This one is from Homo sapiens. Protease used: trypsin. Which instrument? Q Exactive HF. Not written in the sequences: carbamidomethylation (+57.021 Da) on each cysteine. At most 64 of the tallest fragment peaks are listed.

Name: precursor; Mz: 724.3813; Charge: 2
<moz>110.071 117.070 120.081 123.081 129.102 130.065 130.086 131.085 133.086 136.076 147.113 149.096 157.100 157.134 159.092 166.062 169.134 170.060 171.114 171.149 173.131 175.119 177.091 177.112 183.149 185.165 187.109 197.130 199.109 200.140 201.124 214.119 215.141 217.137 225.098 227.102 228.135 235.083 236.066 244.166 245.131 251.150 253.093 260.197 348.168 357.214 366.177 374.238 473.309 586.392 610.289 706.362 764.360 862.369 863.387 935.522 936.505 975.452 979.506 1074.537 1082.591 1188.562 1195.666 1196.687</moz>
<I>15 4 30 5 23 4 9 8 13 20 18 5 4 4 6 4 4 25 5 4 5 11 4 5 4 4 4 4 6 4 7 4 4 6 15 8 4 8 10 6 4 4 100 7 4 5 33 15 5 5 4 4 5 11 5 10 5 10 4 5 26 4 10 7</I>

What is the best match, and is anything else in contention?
{"DHIFSFDLVNIK": "99%"}

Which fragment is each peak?
Imm-H at 110.071, Imm-F at 120.081, y(1)-H2O at 129.102, y(1)-NH3 at 130.086, y(1) at 147.113, internal-NI-CO at 200.140, internal-VN at 214.119, a(2) at 225.098, internal-NI at 228.135, b(2)-H2O at 235.083, internal-HI at 251.150, b(2) at 253.093, y(2) at 260.197, b(3)-H2O at 348.168, y(3)-NH3 at 357.214, b(3) at 366.177, y(3) at 374.238, y(4) at 473.309, y(5) at 586.392, b(7) at 862.369, y(8) at 935.522, b(8) at 975.452, b(9) at 1074.537, y(9) at 1082.591, b(10) at 1188.562, y(10) at 1195.666